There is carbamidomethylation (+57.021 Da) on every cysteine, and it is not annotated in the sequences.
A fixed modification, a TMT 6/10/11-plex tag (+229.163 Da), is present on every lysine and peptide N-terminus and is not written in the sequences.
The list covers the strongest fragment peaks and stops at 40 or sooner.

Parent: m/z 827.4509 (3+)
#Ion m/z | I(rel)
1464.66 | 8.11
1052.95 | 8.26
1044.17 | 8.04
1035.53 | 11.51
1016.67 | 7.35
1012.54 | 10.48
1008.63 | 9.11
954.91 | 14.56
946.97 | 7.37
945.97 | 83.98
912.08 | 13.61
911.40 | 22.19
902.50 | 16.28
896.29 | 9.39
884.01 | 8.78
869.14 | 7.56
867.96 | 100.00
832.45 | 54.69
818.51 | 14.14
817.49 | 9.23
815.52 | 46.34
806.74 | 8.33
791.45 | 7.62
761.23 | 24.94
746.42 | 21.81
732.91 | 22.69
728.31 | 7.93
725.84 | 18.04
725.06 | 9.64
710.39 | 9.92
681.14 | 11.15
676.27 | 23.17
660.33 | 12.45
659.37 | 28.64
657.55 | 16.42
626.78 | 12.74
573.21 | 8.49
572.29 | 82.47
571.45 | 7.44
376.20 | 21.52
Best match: QMGYTEAIEVIQAASSPVK
Match probability: 90%
Modifications: only the fixed ones; Theoretical neutral mass: 2479.3398 Da; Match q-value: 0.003; Source protein: Nuclear factor NF-kappa-B p105 subunit (NFKB1, P19838); Species: Homo sapiens; Precursor neutral mass: 2479.331 Da; Order taken from the database: Q1-E9, Q12-A13, P17-V18
Annotation: y1+ (376.20) | y3+ (572.29) | y3+ isotope (573.21) | b9++ (626.78) | y4+ (659.37) | y4+ isotope (660.33) | b10++ (676.27) | y5-H2O+ (728.31) | b11++ (732.91) | y5+ (746.42) | y6+ (817.49) | b13++ (832.45) | b14++ (867.96) | b15-H2O++ (902.50) | b15++ or a6+ (911.40) | b16-H2O++ (945.97) | b16++ (954.91) | y8+ (1016.67) | b18-H2O++ (1044.17) | b18++ or y18-H2O++ (1052.95) | b11+ (1464.66)

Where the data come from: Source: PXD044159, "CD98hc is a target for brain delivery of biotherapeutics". Sample from Homo sapiens. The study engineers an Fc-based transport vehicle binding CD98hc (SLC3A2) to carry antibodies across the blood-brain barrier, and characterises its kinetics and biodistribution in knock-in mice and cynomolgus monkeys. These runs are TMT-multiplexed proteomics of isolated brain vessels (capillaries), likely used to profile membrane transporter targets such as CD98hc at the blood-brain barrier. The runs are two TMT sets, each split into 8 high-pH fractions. The digesting enzyme was trypsin. Spectra from Orbitrap Fusion, fragmentation method CID. The fragment scans are low resolution (about ±0.5 m/z).